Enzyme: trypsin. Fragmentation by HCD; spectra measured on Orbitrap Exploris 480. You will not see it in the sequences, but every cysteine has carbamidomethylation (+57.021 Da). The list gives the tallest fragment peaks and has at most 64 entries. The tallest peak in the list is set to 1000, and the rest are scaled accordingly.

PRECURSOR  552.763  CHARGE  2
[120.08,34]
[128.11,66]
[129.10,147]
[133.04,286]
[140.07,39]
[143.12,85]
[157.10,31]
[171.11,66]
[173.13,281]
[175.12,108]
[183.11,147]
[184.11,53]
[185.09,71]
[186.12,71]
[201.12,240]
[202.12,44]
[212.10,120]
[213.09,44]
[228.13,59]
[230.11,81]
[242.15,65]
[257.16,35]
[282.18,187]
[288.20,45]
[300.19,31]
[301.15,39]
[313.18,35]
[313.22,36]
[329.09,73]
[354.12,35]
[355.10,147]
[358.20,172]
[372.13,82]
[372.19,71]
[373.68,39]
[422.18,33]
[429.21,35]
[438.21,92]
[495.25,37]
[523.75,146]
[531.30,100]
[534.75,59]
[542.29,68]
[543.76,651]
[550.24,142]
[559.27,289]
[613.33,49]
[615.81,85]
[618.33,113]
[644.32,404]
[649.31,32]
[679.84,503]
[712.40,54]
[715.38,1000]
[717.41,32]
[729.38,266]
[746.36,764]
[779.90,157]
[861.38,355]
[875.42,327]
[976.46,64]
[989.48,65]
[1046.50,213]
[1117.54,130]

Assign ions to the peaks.
imm C(cam) = 133.04; y1 = 175.12; a2 = 202.12; b2-H2O = 212.10; b2-NH3 = 213.09; b2 = 230.11; y2 = 288.20; y6²⁺ = 358.20; b3-H2O = 372.13; y7-H2O²⁺ = 429.21; y7²⁺ = 438.21; y4 = 531.30; prec-H2O²⁺ = 543.76; y5 = 618.33; y6 = 715.38; y7 = 875.42; y8 = 976.46

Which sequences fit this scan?
QTCPSGWLR - near certain, 99%
Probably co-isolated: VTVAGLAGKDPVQCSR [z=3] - b2 = 201.12; b3 = 300.19; y3 = 422.18; y4 = 550.24; y5 = 649.31; y6 = 746.36; y7 = 861.38; y8 = 989.48; y9 = 1046.50; y10 = 1117.54